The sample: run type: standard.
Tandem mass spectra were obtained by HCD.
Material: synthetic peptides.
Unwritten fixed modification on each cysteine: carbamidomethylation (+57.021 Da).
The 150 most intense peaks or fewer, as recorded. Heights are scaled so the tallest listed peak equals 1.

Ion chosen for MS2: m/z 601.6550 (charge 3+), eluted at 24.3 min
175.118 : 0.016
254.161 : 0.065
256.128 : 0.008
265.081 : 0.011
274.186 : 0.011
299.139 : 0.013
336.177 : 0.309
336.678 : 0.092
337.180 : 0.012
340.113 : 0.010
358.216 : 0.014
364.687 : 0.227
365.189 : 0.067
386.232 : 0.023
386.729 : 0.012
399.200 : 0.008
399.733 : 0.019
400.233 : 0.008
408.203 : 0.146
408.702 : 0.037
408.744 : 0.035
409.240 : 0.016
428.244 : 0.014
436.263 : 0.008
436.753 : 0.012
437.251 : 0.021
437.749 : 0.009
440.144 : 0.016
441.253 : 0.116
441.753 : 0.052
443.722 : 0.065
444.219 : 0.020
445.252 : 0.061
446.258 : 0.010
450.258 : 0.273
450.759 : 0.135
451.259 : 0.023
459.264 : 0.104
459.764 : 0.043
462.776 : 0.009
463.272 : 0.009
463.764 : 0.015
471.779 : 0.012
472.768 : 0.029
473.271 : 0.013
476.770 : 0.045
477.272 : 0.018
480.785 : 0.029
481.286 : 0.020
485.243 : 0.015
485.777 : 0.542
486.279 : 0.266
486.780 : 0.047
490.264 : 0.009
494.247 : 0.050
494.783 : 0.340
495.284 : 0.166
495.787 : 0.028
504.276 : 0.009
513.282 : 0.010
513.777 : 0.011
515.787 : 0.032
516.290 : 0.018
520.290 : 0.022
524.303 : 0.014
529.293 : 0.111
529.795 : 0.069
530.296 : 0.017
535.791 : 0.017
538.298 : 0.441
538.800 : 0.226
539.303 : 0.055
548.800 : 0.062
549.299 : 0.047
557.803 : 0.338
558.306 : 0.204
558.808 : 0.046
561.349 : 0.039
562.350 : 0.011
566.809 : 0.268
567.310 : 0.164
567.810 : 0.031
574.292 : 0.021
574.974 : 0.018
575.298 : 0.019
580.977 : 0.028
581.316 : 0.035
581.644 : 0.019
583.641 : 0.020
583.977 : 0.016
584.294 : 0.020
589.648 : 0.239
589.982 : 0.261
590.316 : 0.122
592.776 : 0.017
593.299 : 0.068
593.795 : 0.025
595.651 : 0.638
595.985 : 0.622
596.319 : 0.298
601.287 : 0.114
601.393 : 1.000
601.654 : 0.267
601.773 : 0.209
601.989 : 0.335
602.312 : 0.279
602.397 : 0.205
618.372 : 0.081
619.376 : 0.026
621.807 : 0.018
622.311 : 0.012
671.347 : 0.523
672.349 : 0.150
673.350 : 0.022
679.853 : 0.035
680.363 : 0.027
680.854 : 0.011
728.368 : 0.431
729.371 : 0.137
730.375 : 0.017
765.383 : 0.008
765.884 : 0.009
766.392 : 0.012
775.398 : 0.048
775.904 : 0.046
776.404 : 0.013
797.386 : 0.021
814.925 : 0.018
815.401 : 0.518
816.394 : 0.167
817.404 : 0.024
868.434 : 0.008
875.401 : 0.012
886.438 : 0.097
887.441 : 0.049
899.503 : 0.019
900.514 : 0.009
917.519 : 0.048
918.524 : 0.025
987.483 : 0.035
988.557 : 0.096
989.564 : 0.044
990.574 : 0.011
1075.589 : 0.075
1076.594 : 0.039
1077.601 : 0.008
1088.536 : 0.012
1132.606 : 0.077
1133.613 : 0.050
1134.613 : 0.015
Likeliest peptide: RPPPLGPTTASGPEGNVR, probability 0.99
Modified residues: none | Theoretical neutral mass: 1801.9435 Da | Precursor error: -0.2 ppm | Matched intensity: 74% | Bonds covered: 13 of 17 | Precursor neutral mass: 1801.943 Da | Order not shown by the fragments: R1-P2, P3-L5, G15-N16
Peak assignments: 175.118 y1+, 254.161 b2+, 256.128 int(GPT), 274.186 y2+, 336.177 y6++, 336.678 y6++ M+1, 337.180 y6++ M+2, 358.216 b7++, 364.687 y7++, 365.189 y7++ M+1, 399.200 y8-H2O++, 399.733 b8-H2O++, 400.233 b8-H2O++ M+1, 408.203 y8++, 408.702 y8++ M+1, 408.744 b8++, 443.722 y9++, 445.252 y4+, 446.258 y4+ M+1, 450.258 b9-H2O++, 450.759 b9-H2O++ M+1, 451.259 b9-H2O++ M+2, 459.264 b9++, 459.764 b9++ M+1, 485.243 y10-H2O++, 485.777 b10-H2O++, 486.279 b10-H2O++ M+1, 486.780 b10-H2O++ M+2, 494.247 y10++, 494.783 b10++, 495.284 b10++ M+1, 495.787 b10++ M+2, 529.293 b11-H2O++, 529.795 b11-H2O++ M+1, 530.296 b11-H2O++ M+2, 538.298 b11++, 538.800 b11++ M+1, 539.303 b11++ M+2, 557.803 b12-H2O++, 558.306 b12-H2O++ M+1, 558.808 b12-H2O++ M+2, 561.349 b5+, 562.350 b5+ M+1, 566.809 b12++, 567.310 int(PLGPTT), 574.292 y5+, 584.294 y12-H2O++, 593.299 y12++, 593.795 y12++ M+1, 595.651 p-H2O+++, 595.985 p-H2O+++ M+1, 596.319 p-H2O+++ M+2, 601.654 p+++, 601.989 p+++ M+1, 618.372 b6+, 619.376 b6+ M+1, 621.807 y13++, 622.311 y13++ M+1, 671.347 y6+, 672.349 y6+ M+1, 673.350 y6+ M+2, 679.853 b14++, 728.368 y7+, 729.371 y7+ M+1, 730.375 y7+ M+2, 765.383 b16++, 765.884 b16++ M+1, 766.392 y16-H2O++, 775.398 y16++, 775.904 y16++ M+1, 776.404 y16++ M+2, 797.386 y8-H2O+, 814.925 b17++, 815.401 y8+, 868.434 y9-H2O+, 886.438 y9+, 887.441 y9+ M+1, 899.503 b9-H2O+, 900.514 b9-H2O+ M+1, 917.519 b9+, 918.524 b9+ M+1, 987.483 y10+, 988.557 b10+, 989.564 b10+ M+1, 990.574 b10+ M+2, 1075.589 b11+, 1076.594 b11+ M+1, 1077.601 b11+ M+2, 1088.536 y11+, 1132.606 b12+, 1133.613 b12+ M+1, 1134.613 b12+ M+2